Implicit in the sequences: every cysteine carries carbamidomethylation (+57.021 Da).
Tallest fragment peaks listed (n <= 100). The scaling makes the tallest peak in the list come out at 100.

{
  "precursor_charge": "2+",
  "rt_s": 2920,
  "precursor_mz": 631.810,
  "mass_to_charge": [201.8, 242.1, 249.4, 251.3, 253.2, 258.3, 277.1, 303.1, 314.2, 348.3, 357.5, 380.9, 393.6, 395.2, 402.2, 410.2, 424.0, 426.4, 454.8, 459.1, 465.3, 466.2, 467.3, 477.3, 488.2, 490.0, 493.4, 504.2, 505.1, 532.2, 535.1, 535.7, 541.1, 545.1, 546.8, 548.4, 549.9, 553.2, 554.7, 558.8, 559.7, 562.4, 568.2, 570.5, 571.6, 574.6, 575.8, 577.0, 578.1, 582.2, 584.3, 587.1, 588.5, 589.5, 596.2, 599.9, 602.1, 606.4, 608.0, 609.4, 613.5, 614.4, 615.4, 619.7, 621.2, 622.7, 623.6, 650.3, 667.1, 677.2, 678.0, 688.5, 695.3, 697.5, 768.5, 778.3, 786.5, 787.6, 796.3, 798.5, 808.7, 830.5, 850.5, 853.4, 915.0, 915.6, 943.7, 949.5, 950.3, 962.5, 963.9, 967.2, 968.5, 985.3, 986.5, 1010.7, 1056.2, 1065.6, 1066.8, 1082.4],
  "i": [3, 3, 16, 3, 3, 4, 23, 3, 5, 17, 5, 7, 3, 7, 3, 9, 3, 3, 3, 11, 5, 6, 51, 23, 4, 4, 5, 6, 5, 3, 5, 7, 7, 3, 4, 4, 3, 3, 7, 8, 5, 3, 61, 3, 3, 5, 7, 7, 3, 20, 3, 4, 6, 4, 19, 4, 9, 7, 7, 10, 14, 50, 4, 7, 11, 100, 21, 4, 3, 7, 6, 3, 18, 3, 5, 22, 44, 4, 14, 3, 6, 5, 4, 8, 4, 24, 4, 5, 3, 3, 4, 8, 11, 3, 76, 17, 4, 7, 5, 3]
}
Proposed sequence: YLAEFATGNDR(+6)
Confidence: very strong
Modified residues: a heavy SILAC label on R11; Formula: C49[13C]6H81N15O19; Theoretical neutral mass: 1261.6034 Da; From protein: 14-3-3 protein epsilon (Ywhae, P62259); Organism: Mus musculus; Measured neutral mass: 1261.605 Da
Fragment annotation: 410.2 = y(3) +NDR(+6), 467.3 = y(4) +G, 568.2 = y(5) +T, 786.5 = y(7) +FA, 915.6 = y(8) +E, 986.5 = y(9) +A, 277.1 = b(2) +YL, 348.3 = b(3) +A, 477.3 = b(4) +E, 695.3 = b(6) +FA, 796.3 = b(7) +T, 853.4 = b(8) +G, 968.5 = y(9)-18, 459.1 = b(4)-18, 606.4 = b(5)-18, 778.3 = b(7)-18, 949.5 = b(9)-18, 249.4 = a(2), 622.7 = precursor-18^2, 787.6 = y(7)+i

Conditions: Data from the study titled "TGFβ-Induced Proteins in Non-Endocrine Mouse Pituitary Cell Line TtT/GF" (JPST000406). The sample originates from Mus musculus. Protease for the digest: trypsin. These spectra were measured on LTQ Orbitrap. Fragment m/z values are accurate only to about 0.5.